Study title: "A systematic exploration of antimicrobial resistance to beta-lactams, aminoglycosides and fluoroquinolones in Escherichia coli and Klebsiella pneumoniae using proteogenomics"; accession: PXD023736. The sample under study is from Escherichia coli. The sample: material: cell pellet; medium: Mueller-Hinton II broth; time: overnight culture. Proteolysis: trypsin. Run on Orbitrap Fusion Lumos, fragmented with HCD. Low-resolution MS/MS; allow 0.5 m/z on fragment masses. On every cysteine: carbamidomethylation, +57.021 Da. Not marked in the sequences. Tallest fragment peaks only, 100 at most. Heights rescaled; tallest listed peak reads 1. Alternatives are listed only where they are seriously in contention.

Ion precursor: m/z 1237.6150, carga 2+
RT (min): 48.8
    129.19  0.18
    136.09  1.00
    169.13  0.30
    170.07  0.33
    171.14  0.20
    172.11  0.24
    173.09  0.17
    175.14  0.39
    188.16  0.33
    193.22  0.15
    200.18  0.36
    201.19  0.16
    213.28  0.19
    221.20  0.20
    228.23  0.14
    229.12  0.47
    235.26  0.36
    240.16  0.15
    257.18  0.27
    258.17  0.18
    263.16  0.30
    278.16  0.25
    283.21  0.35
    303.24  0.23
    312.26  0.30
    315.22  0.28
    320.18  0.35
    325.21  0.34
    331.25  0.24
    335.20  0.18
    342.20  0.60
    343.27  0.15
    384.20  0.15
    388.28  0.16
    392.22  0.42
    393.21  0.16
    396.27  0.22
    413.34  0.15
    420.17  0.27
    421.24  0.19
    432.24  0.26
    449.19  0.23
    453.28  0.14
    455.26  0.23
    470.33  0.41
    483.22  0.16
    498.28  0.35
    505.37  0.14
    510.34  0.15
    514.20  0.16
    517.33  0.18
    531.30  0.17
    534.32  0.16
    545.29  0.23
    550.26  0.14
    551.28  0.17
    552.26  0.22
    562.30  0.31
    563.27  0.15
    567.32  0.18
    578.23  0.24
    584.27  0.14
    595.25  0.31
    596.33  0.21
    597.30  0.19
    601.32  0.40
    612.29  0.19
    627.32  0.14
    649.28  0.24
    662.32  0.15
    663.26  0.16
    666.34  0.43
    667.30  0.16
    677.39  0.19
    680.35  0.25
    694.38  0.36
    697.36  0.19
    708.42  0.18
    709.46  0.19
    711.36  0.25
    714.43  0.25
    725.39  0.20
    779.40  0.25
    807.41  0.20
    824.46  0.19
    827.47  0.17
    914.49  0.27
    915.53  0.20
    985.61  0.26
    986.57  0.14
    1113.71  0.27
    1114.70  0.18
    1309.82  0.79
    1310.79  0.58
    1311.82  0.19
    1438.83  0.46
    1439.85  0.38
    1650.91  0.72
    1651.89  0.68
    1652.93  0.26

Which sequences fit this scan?
#1 VYGYNNIPDEPVQASLIMGTHR (prob. 99%)

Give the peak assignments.
y1: 175.14
y2: 312.26
y3: 413.34
y4: 470.33
y5: 601.32
y6: 714.43
y7: 827.47
y8: 914.49
y9: 985.61
y10: 1113.71
y12: 1309.82
y13: 1438.83
y15: 1650.91
b2: 263.16
b3: 320.18
b4: 483.22
b5: 597.30
b6: 711.36
b7: 824.46
y3-NH3: 396.27
y4-NH3: 453.28
b6-NH3: 694.38
b7-NH3: 807.41
a2: 235.26
a4: 455.26
immonium Y: 136.09
y8 isotope: 915.53
y9 isotope: 986.57
y10 isotope: 1114.70
y12 isotope: 1310.79
y13 isotope: 1439.85
y15 isotope: 1651.89

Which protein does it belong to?
Phenylalanine--tRNA ligase beta subunit (pheT, Q8XE32), residues 468 to 489.

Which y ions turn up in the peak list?
y1, y2, y3, y4, y5, y6, y7, y8, y9, y10, y12, y13 and y15.